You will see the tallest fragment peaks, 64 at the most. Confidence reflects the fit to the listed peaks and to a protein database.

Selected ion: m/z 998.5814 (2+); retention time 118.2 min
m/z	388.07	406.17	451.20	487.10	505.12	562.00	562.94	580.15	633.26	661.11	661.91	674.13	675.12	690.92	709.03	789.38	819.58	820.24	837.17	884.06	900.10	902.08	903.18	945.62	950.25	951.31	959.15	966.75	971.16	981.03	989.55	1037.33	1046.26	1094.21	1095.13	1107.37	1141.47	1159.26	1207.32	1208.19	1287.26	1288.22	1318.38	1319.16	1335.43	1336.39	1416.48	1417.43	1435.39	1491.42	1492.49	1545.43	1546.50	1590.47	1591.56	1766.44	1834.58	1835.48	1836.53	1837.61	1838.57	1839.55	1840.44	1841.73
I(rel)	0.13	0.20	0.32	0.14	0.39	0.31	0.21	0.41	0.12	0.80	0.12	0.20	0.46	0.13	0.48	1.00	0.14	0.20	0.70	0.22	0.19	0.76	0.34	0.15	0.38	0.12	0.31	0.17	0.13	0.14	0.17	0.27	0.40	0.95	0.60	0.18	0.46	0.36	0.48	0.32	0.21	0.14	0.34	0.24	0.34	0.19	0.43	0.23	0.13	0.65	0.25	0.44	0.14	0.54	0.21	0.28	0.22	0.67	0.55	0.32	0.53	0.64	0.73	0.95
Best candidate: [TMTpro]-TVGVQLGSIQEEK[TMTpro]
Estimated probability: 99%
Modifications: a TMTpro tag on the N-terminus and a TMTpro tag on K13; Chemical formula: C75[13C]14H152N18[15N]4O28; Calculated mass: 1995.1498 Da; Mass error: -0.8 ppm; Share of listed intensity explained: 64%; Bonds covered: 12 of 12; Stretches of unproven order: none
Fragment ions:
451.20: y1
580.15: y2
709.03: y3
837.17: y4
950.25: y5
1037.33: y6
1094.21: y7
1207.32: y8
1335.43: y9
1491.42: y11
1590.47: y12
406.17: b1
505.12: b2
562.00: b3
661.11: b4
789.38: b5
902.08: b6
959.15: b7
1046.26: b8
1159.26: b9
1287.26: b10
1416.48: b11
1545.43: b12
690.92: y3-H2O
820.24: y4-NH3
487.10: b2-H2O
884.06: b6-H2O
633.26: a4
989.55: precursor-H2O(2+)
903.18: b6 M+1
951.31: y5 M+1
1095.13: y7 M+1
1208.19: y8 M+1
1288.22: b10 M+1
1336.39: y9 M+1
1417.43: b11 M+1
1492.49: y11 M+1
1546.50: b12 M+1
1591.56: y12 M+1

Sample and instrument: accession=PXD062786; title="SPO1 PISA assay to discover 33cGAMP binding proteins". Source species: Bacillus phage SPO1. Infected lysate plus ligand (200 µM) heated 48–58 °C; soluble fraction reduced, alkylated, precipitated, trypsin/LysC digested, TMTpro 16-plex labelled, pooled, high-pH fractionated (6); Orbitrap Eclipse with FAIMS, 180-min nanoLC, SPS-MS3 quantification. Sample details: material: phage-infected cell lysate; extract: soluble protein after heat treatment (PISA); multiplexed conditions: buffer control, 3′3′-cGAMP 200 µM, 3′3′-cGG 200 µM; heat gradient 48–58 °C. For digestion, trypsin was used. Mass spectrometer: Orbitrap Eclipse. Fragmentation method: CID. Fragment m/z values are accurate only to about 0.5.